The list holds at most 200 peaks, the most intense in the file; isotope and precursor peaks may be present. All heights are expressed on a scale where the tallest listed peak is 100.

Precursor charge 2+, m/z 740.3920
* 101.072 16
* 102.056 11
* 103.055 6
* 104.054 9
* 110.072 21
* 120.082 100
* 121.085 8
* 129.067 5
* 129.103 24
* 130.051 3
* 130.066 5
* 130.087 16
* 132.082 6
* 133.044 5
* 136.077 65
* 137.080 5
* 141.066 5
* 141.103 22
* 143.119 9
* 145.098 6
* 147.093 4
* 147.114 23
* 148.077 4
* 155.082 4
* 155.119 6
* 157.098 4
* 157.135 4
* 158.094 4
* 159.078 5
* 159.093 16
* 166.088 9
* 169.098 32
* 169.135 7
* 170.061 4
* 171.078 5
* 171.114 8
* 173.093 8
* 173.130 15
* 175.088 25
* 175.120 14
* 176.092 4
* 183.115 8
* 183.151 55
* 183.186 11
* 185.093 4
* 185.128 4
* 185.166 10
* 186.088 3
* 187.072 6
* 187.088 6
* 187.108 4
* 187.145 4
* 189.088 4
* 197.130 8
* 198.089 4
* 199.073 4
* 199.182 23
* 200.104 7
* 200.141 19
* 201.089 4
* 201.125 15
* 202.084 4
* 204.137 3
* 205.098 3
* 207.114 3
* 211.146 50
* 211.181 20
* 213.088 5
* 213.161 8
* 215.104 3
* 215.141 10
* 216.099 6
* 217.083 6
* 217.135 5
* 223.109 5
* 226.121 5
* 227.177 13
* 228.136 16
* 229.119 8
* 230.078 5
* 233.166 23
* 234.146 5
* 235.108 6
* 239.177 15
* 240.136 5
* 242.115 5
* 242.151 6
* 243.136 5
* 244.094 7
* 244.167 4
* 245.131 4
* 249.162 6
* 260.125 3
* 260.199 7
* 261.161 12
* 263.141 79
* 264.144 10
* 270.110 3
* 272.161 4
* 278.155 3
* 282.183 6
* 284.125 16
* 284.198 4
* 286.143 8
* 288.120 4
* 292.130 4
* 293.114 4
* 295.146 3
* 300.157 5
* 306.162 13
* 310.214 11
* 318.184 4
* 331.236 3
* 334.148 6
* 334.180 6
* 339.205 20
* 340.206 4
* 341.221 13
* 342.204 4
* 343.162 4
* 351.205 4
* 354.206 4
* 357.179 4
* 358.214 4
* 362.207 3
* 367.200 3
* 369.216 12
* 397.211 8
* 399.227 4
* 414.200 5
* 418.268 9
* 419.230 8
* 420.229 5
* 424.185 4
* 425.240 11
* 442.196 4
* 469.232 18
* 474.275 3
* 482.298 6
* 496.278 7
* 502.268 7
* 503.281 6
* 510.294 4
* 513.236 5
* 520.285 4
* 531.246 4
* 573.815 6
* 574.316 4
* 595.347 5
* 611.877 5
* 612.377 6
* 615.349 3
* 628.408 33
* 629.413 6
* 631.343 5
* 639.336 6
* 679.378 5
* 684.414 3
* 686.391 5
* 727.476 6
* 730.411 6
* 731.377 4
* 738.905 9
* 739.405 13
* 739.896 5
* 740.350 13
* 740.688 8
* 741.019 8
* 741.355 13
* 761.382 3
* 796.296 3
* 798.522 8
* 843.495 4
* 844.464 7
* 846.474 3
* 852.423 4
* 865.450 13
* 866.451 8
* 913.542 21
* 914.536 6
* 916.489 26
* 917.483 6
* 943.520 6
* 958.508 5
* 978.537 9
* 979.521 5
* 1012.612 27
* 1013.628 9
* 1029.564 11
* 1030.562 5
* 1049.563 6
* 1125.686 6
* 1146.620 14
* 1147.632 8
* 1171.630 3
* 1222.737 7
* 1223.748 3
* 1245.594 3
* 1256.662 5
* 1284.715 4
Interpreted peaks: {"147.114": "y(1) +K", "234.146": "y(2) +S", "362.207": "y(3) +Q", "419.230": "y(4) +G", "679.378": "y(6) +FI", "865.450": "y(8) +GE", "978.537": "y(9) +L", "1049.563": "y(10) +A", "1146.620": "y(11) +P", "573.815": "y(11)++", "129.103": "y(1)-H2O", "130.087": "y(1)-NH3", "306.162": "a(2)", "731.377": "p-H2O++", "101.072": "Q immonium", "102.056": "E immonium", "120.082": "F immonium", "159.093": "W immonium", "121.085": "F immonium isotope", "574.316": "y(11)++ isotope", "866.451": "y(8) isotope", "1147.632": "y(11) isotope"}
Likeliest peptide: FWPALGEFIGQSK (prob. 99%)
Mods: none
Elemental formula: C72H102N16O18
Theoretical neutral mass: 1478.7558 Da
Precursor error: +9.2 ppm
Cleavages seen: 9 of 12
Organism: Candida albicans
Stretches of unproven order: F1-W2, G6-E7, F8-I9

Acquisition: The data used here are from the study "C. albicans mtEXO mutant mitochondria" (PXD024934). Sample: Candida albicans. The sample: material: isolated mitochondria; extract: FASP trypsin digest. Peptides were generated by digestion with trypsin. Acquired on LTQ Orbitrap Elite with HCD.